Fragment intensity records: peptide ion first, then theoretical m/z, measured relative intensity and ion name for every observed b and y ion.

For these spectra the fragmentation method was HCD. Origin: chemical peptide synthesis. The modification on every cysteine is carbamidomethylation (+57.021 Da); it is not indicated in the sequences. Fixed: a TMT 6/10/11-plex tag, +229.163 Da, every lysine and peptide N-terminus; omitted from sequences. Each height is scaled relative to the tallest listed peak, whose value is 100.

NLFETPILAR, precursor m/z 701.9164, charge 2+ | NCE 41
175.119	100	y(1)
246.156	15	y(2)
344.213	96	b(1)
359.240	11	y(3)
457.297	62	b(2)
472.324	3	y(4)
569.377	29	y(5)
604.366	44	b(3)
670.425	32	y(6)
733.408	63	b(4)
799.467	11	y(7)
834.456	54	b(5)
931.509	3	b(6)
946.536	17	y(8)
1044.593	10	b(7)
1059.620	10	y(9)

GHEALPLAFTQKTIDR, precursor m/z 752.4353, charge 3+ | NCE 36
175.119	92	y(1)
212.629	4	b(2) 2+
277.150	30	b(3) 2+
287.192	21	b(1)
290.146	5	y(2)
312.669	57	b(4) 2+
369.211	38	b(5) 2+
403.230	5	y(3)
417.737	29	b(6) 2+
424.251	35	b(2)
431.271	4	y(5) 2+
474.279	14	b(7) 2+
495.301	4	y(6) 2+
504.278	10	y(4)
509.798	12	b(8) 2+
545.825	8	y(7) 2+
553.293	50	b(3)
619.359	11	y(8) 2+
624.330	81	b(4)
654.877	8	y(9) 2+
711.419	3	y(10) 2+
737.414	100	b(5)
759.946	63	y(11) 2+
816.488	13	y(12) 2+
834.467	3	b(6)
852.006	12	y(13) 2+
861.536	6	y(5)
876.514	6	b(12) 2+
916.528	11	y(14) 2+
927.038	3	b(13) 2+
947.551	7	b(7)
985.057	4	y(15) 2+
989.594	5	y(6)
1018.588	7	b(8)
1041.093	25	b(15) 2+
1090.642	10	y(7)
1237.710	10	y(8)
1308.747	9	y(9)
1421.831	3	y(10)
1518.884	17	y(11)

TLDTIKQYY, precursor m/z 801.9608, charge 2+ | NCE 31
182.081	2	y(1)
331.218	30	b(1)
345.145	2	y(2)
444.302	18	b(2)
473.203	1	y(3)
559.329	100	b(3)
565.863	52	b(6) 2+
629.892	95	b(7) 2+
660.377	23	b(4)
711.424	89	b(8) 2+
773.461	27	b(5)
830.461	33	y(4)
943.545	10	y(5)
1044.593	46	y(6)
1130.719	3	b(6)
1159.620	17	y(7)
1258.777	1	b(7)
1272.704	18	y(8)

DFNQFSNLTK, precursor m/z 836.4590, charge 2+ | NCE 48
345.197	100	b(1)
376.276	22	y(1)
477.323	12	y(2)
492.266	19	b(2)
590.407	3	y(3)
606.308	25	b(3)
704.450	1	y(4)
734.367	13	b(4)
791.482	2	y(5)
881.435	3	b(5)
968.468	2	b(6)
1082.510	1	b(7)

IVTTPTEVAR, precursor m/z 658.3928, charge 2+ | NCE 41
175.119	100	y(1)
246.156	8	y(2)
343.254	48	b(1)
345.224	21	y(3)
442.323	24	b(2)
474.267	9	y(4)
543.370	21	b(3)
575.315	3	y(5)
644.418	36	b(4)
672.367	18	y(6)
773.415	5	y(7)
842.518	8	b(6)
874.463	15	y(8)
971.561	11	b(7)
973.531	27	y(9)

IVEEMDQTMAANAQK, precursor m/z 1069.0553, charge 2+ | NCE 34
343.254	93	b(1)
376.276	100	y(1)
442.323	58	b(2)
504.334	54	y(2)
571.365	54	b(3)
575.371	36	y(3)
689.414	38	y(4)
700.408	52	b(4)
760.451	41	y(5)
831.489	44	y(6)
946.475	63	b(6)
962.529	23	y(7)
1063.577	22	y(8)
1074.534	21	b(7)
1175.582	19	b(8)
1191.635	21	y(9)
1306.662	13	y(10)
1377.659	14	b(10)
1437.703	6	y(11)
1695.788	5	y(13)

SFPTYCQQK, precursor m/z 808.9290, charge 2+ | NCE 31
317.202	36	b(1)
376.276	23	y(1)
464.271	69	b(2)
504.334	11	y(2)
561.323	1	b(3)
577.297	15	y(7) 2+
632.393	10	y(3)
650.831	20	y(8) 2+
662.371	9	b(4)
792.424	22	y(4)
825.434	13	b(5)
955.487	12	y(5)
985.465	8	b(6)
1056.535	9	y(6)
1113.524	7	b(7)
1153.587	100	y(7)
1241.582	8	b(8)
1300.656	22	y(8)

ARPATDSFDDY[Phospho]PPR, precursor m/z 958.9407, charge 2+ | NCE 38
175.119	29	y(1)
272.172	10	y(2)
301.207	8	b(1)
369.224	32	y(3)
457.308	30	b(2)
538.290	2	b(8) 2+
595.804	7	b(9) 2+
612.254	100	y(4)
653.317	23	b(10) 2+
727.281	30	y(5)
774.832	6	b(11) 2+
808.841	2	y(13) 2+
823.358	3	b(12) 2+
841.473	48	b(6)
842.308	3	y(6)
871.885	2	b(13) 2+
989.376	2	y(7)
1075.573	3	b(8)
1076.408	24	y(8)
1190.600	21	b(9)
1305.627	55	b(10)
1460.573	9	y(12)
1548.657	5	b(11)
1645.710	2	b(12)

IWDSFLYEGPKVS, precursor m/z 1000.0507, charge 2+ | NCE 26
343.254	46	b(1)
529.334	14	b(2)
644.361	90	b(3)
659.429	17	y(4)
716.450	58	y(5)
731.393	11	b(4)
845.493	25	y(6)
878.461	17	b(5)
897.995	33	b(11) 2+
947.529	100	b(12) 2+
1008.556	27	y(7)
1121.640	13	y(8)
1154.608	12	b(7)
1268.709	4	y(9)
1283.651	24	b(8)
1340.672	5	b(9)
1355.741	30	y(10)
1470.768	3	y(11)
1656.847	8	y(12)

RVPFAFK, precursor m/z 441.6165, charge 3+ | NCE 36
193.639	46	b(1) 2+
243.174	5	b(2) 2+
262.176	9	y(2) 2+
291.700	9	b(3) 2+
365.234	18	b(4) 2+
376.276	76	y(1)
386.271	18	b(1)
400.753	14	b(5) 2+
419.755	4	y(5) 2+
474.287	8	b(6) 2+
485.340	4	b(2)
523.344	100	y(2)
582.393	1	b(3)
594.381	83	y(3)
729.461	8	b(4)
741.450	21	y(4)
800.498	11	b(5)
838.502	20	y(5)
937.571	5	y(6)
947.566	6	b(6)

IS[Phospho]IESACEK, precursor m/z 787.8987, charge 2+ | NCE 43
343.254	91	b(1)
376.276	100	y(1)
505.318	35	y(2)
510.253	5	b(2)
665.349	42	y(3)
736.386	20	y(4)
823.418	28	y(5)
952.461	16	y(6)
1065.545	7	y(7)